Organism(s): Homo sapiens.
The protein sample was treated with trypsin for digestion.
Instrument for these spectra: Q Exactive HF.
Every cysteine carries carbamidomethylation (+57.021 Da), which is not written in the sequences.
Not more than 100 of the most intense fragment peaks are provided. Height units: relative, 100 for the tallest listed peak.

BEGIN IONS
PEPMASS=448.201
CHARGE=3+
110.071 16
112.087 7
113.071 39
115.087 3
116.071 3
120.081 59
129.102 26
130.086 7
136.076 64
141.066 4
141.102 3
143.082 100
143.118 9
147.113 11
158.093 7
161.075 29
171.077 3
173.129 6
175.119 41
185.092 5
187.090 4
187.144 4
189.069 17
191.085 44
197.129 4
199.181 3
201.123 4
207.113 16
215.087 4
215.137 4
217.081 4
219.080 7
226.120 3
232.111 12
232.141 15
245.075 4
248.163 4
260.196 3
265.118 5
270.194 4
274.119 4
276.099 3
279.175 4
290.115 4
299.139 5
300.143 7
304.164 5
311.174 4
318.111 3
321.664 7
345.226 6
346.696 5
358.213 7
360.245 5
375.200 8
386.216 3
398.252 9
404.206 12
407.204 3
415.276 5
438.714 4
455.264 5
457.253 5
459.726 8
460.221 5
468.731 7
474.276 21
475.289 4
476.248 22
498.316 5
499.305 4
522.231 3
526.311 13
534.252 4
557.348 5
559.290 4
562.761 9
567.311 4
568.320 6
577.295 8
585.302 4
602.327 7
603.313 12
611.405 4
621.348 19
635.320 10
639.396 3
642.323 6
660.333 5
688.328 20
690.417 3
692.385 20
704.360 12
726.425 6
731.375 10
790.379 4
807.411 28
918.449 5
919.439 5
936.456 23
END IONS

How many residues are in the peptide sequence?
Length: 12 residues.

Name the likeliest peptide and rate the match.
SMGMEDAFNKGR
Conf.: confident, 99%

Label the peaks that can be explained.
| m/z | ion |
|---|---|
| 112.09 | R-NH3 immonium |
| 120.08 | F immonium |
| 158.09 | y1-NH3 |
| 175.12 | y1 |
| 191.09 | a2 |
| 219.08 | b2 |
| 232.14 | y2 |
| 276.10 | b3 |
| 311.17 | y5++ |
| 318.11 | int GME |
| 346.70 | y6++ |
| 404.21 | y7++ |
| 457.25 | y4-NH3 |
| 459.73 | y8-H2O++ |
| 460.22 | y8-NH3++ |
| 468.73 | y8++ |
| 474.28 | y4 |
| 534.25 | y9++ |
| 562.76 | y10++ |
| 621.35 | y5 |
| 692.39 | y6 |
| 790.38 | y7-NH3 |
| 807.41 | y7 |
| 918.45 | y8-H2O |
| 936.46 | y8 |